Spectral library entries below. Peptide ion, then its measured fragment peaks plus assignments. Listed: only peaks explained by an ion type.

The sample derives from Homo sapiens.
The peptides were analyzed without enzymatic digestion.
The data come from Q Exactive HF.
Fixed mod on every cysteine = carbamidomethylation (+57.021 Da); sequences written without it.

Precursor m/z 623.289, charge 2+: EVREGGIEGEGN
86.097  89 [imm L/I];
87.056  55 [imm N];
102.056  140 [a1];
133.061  591 [y1];
159.077  45 [int EG-CO];
169.061  63 [int EG-H2O];
173.056  481 [y2-NH3];
187.072  219 [int EG];
190.083  551 [y2];
201.124  94 [a2];
229.119  50 [b2];
244.094  110 [int EGG];
301.115  53 [y3-H2O];
358.136  139 [y4-H2O];
376.146  122 [y4];
385.221  64 [b3];
505.190  91 [y5];
610.297  46 [b6-H2O];
628.306  138 [b6];
713.396  303 [a7];
723.382  217 [b7-H2O];
741.391  707 [b7];
842.437  122 [a8];
852.424  278 [b8-H2O];
870.434  1000 [b8];
909.447  88 [b9-H2O];
927.456  474 [b9];
1017.466  118 [y10];
1028.505  262 [a10];
1038.485  189 [b10-H2O];
1056.497  977 [b10];
1095.513  121 [b11-H2O];
1113.520  476 [b11]
Probability: 99%

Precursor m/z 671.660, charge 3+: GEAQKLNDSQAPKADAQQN
159.077  133 [a2];
187.072  259 [b2];
200.104  125 [int AQ];
216.098  56 [int SQ];
226.156  98 [int PK];
243.109  380 [y2-H2O];
244.093  336 [y2-NH3];
258.109  125 [b3];
261.120  219 [y2];
386.168  120 [b4];
412.220  61 [int PKAD];
483.256  195 [int PKADA];
609.334  55 [b6-H2O];
611.316  527 [int PKADAQ];
627.346  185 [b6];
741.389  162 [b7];
854.399  156 [y8-NH3];
856.415  220 [b8];
871.428  330 [y8];
925.436  89 [b9-H2O];
926.423  85 [b9-NH3];
940.962  86 [b18 2+];
941.462  171 [b18 2+ M+1];
943.451  184 [b9];
1053.496  106 [b10-H2O];
1071.504  119 [b10];
1125.530  136 [b11-NH3];
1142.550  392 [b11];
1553.760  285 [b15];
1624.792  383 [b16];
1735.835  285 [b17-NH3];
1752.850  1000 [b17]
Probability: 99%